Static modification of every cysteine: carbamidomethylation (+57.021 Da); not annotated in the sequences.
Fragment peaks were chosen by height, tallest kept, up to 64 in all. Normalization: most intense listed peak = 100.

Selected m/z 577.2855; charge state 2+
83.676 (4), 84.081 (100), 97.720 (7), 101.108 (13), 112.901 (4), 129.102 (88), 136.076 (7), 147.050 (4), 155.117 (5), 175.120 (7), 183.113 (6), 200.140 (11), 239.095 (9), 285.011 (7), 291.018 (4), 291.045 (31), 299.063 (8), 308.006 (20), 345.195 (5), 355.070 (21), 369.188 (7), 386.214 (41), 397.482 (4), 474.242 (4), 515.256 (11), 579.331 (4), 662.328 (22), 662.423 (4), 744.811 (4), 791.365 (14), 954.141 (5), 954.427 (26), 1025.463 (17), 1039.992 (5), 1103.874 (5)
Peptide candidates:
- KAYEFEPGGR: very high, 99%
Modified residues: none | Calculated mass: 1152.5564 Da | Precursor error: +0.1 ppm | Matched intensity: 55% | Protein: S5 DRBM domain-containing protein (CHLRE_09g407100v5, A0A2K3DFB5) | Location: 103-112 | Observed mass: 1152.556 Da | Order not shown by the fragments: P7-G9
Assigned peaks: Imm-K-NH3 84.081, y4 386.214, y8 954.427, y6 662.328, y9 1025.463, y7 791.365, a1 101.108, b2 200.140, y5 515.256, Imm-Y 136.076, y1 175.120, y4-NH3 369.188, b2-NH3 183.113, b3-H2O 345.195, b4-H2O 474.242

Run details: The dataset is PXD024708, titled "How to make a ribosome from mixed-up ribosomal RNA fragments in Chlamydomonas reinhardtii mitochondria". Species sampled: Chlamydomonas reinhardtii. Methanol/ammonium acetate precipitation, DTT reduction, iodoacetamide alkylation, trypsin digestion; nanoLC (C18, 160 min gradient) on Q Exactive Plus, positive mode DDA, HCD top10. Cleavage enzyme: trypsin.